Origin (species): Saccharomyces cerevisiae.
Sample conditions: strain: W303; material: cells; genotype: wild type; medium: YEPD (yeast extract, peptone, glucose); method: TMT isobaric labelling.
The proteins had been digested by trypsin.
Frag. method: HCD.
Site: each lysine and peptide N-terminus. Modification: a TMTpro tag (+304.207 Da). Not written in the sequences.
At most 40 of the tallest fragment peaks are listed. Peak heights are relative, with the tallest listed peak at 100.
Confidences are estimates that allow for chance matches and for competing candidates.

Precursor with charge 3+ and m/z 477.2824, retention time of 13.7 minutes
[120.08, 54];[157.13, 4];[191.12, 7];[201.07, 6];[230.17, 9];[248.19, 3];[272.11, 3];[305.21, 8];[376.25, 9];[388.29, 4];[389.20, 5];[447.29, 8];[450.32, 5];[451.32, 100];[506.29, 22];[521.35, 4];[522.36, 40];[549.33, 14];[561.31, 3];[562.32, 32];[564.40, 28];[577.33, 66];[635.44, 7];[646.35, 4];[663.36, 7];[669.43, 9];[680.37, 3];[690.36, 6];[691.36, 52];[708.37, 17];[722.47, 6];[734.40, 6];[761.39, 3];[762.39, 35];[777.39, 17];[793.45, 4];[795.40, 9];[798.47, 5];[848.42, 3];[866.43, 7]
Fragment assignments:
y1 +K	451.32
y2 +I	564.40
y3 +A	635.44
y4 +S	722.47
b3 +GSG	506.29
b4 +A	577.33
b5 +M	708.37
b6 +S	795.40
b7 +A	866.43
b5-H2O	690.36
b6-H2O	777.39
b7-H2O	848.42
a4	549.33
a5	680.37
intact tag	305.21
Peptide matches:
  GSGAMSAIK 99%
PTMs: only the fixed ones | Chemical formula: C49[13C]14H110N12[15N]4O18S | Monoisotopic mass: 1428.8256 Da | Mass error: -0.1 ppm | Share of listed intensity explained: 49% | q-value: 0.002 | Protein match: Mitochondrial import inner membrane translocase subunit TIM17 (TIM17, P39515) | Protein positions: 47-55 | Organism: Saccharomyces cerevisiae | Stretches of unproven order: G1-G3